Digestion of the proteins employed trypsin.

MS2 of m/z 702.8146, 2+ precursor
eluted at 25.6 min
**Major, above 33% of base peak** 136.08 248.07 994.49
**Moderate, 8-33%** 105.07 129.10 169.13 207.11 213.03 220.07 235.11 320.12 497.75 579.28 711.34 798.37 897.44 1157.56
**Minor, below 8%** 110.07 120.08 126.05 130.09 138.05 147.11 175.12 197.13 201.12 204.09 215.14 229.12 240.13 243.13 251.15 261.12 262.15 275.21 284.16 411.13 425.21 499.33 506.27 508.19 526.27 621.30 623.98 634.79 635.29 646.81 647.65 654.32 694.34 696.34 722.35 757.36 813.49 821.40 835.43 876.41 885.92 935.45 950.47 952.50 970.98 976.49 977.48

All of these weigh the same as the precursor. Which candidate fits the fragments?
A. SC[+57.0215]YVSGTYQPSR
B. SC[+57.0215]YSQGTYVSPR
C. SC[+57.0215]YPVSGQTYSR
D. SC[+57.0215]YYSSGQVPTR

Option C: SC[+57.0215]YPVSGQTYSR.

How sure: 99%
Identified fragments: 136.08: imm. Y, 169.13: internal PV-CO, 175.12: y1, 197.13: internal PV, 220.07: a2, 248.07: b2, 261.12: internal YP, 262.15: y2, 284.16: internal PVS, 411.13: b3, 425.21: y3, 497.75: y9^2, 508.19: b4, 526.27: y4, 579.28: y10^2, 654.32: y5, 711.34: y6, 798.37: y7, 897.44: y8, 976.49: y9-H2O, 977.48: y9-NH3, 994.49: y9, 1157.56: y10